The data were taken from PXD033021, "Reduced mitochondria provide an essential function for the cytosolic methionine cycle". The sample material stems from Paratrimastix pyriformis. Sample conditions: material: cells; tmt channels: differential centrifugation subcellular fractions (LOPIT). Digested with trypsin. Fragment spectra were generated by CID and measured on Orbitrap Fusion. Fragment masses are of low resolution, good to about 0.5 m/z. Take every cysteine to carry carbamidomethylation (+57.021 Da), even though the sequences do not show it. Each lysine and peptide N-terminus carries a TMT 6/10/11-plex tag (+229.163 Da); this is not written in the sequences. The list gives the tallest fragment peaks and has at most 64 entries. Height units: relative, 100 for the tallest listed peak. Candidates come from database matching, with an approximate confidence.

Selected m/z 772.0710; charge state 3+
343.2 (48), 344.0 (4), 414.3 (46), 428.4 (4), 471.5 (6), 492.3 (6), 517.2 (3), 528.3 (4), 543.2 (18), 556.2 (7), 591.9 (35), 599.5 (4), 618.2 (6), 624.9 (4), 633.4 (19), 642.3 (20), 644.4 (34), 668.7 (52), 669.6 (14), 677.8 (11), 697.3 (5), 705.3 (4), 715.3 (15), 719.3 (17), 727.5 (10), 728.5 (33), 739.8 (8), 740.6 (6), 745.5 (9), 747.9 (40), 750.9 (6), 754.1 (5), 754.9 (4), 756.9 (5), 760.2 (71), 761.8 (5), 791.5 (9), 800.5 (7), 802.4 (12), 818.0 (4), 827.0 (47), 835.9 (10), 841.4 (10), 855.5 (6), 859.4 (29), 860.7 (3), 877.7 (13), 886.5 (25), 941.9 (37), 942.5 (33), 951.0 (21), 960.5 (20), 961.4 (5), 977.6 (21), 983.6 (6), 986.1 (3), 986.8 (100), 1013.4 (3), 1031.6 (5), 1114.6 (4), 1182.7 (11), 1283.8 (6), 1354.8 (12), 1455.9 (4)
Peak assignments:
| m/z | ion |
|---|---|
| 414.3 | y4 |
| 543.2 | y5 |
| 644.4 | y6 |
| 715.3 | y7 |
| 802.4 | y8 |
| 859.4 | y9 |
| 960.5 | y10 |
| 1031.6 | y11 |
| 599.5 | b3 |
| 727.5 | b4 |
| 855.5 | b5 |
| 983.6 | b6 |
| 1182.7 | b8 |
| 591.9 | b8²⁺ |
| 1283.8 | b9 |
| 642.3 | b9²⁺ |
| 1354.8 | b10 |
| 677.8 | b10²⁺ |
| 1455.9 | b11 |
| 728.5 | b11²⁺ |
| 756.9 | b12²⁺ |
| 800.5 | b13²⁺ |
| 835.9 | b14²⁺ |
| 886.5 | b15²⁺ |
| 951.0 | b16²⁺ |
| 697.3 | y7-H2O |
| 841.4 | y9-H2O |
| 1114.6 | y12-H2O |
| 668.7 | b10-H2O²⁺ |
| 719.3 | b11-H2O²⁺ |
| 747.9 | b12-H2O²⁺ |
| 791.5 | b13-H2O²⁺ |
| 827.0 | b14-H2O²⁺ |
| 877.7 | b15-H2O²⁺ |
| 941.9 | b16-H2O²⁺ |
| 343.2 | y3 or b1 |
| 977.6 | b17-H2O²⁺ or y19-H2O²⁺ |
| 986.8 | y19²⁺ or b17²⁺ |
| 961.4 | y10+i |
Hits:
1) IQQQQQQATATGSATEAPAR, probability 99%
Formula: C92[13C]4H161N30[15N]O35
Calculated mass: 2313.1876 Da
Error: +1.5 ppm
Intensity explained: 77%
From protein: CCR4-NOT transcription complex subunit 1 (PAPYR_2662, A0ABQ8UNT2)
Species: Paratrimastix pyriformis
Order not shown by the fragments: I1-Q3, Q7-A8, A17-R20